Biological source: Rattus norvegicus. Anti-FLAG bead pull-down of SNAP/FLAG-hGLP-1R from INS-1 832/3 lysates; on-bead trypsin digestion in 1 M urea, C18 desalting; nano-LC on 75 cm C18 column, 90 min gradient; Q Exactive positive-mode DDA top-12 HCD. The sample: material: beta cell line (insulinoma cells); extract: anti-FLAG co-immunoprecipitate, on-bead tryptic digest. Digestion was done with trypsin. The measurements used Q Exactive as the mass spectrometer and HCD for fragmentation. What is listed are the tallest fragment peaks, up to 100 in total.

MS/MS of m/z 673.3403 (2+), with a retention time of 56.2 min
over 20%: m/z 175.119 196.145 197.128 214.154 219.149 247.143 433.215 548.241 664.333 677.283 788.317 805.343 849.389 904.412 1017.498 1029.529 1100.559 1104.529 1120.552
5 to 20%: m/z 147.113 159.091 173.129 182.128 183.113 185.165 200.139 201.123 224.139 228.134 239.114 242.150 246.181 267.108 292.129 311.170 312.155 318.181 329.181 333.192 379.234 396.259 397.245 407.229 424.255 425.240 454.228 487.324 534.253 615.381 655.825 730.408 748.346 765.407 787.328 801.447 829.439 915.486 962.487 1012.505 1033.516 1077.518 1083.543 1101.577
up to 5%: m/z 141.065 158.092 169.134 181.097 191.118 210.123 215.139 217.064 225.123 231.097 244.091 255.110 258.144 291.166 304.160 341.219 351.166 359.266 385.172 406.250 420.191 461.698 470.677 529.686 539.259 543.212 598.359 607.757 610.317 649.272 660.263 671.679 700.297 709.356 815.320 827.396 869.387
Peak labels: 175.119 [y1+ +R]; 433.215 [y4+ +GSN]; 548.241 [y5+ +D]; 677.283 [y6+ +E]; 805.343 [y7+ +Q]; 904.412 [y8+ +V]; 1017.498 [y9+ +L]; 1104.529 [y10+ +S]; 242.150 [b2+ +QL]; 329.181 [b3+ +S]; 158.092 [y1-NH3+]; 660.263 [y6-NH3+]; 787.328 [y7-H2O+]; 788.317 [y7-NH3+]; 224.139 [b2-H2O+]; 225.123 [b2-NH3+]; 311.170 [b3-H2O+]; 312.155 [b3-NH3+]; 424.255 [b4-H2O+]; 425.240 [b4-NH3+]; 214.154 [a2+]; 664.333 [p-H2O++]; 173.129 [int LS-CO]; 183.113 [int LS-H2O]; 200.139 [int VQ-CO]; 201.123 [int LS]; 228.134 [int VQ]; 341.219 [int LVQ]
Interpretation: QLSLVQEDGSNR, 0.99
Elemental formula: C54H92N18O22; Theoretical neutral mass: 1344.6634 Da; Matched intensity: 48%; Backbone bonds with an ion: 8 of 11; Observed mass: 1344.666 Da